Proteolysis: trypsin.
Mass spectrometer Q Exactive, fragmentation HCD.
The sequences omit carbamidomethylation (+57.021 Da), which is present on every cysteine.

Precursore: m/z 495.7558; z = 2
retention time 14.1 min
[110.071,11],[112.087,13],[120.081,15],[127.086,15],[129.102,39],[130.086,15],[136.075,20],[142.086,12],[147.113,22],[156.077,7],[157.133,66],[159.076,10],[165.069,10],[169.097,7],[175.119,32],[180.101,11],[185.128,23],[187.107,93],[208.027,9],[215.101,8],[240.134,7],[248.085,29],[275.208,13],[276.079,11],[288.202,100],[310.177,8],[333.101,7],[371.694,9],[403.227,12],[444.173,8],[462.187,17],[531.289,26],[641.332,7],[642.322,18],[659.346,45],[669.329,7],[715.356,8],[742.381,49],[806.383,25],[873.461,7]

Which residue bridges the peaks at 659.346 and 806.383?
The interval measures 147.037 and matches methionine (M) with oxidation, residue mass 147.035.

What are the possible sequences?
ALM[Oxidation]QQDLR (secure)

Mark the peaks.
ion	m/z
y(2)	288.202
a(2)	157.133
y(6)-CH4SO	742.381
y(5)	659.346
y(1)	175.119
y(4)	531.289
y(6)	806.383
b(2)	185.128
y(5)-NH3	642.322
immonium R-NH3	112.087
y(3)	403.227
y(5)-H2O	641.332

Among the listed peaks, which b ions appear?
b2.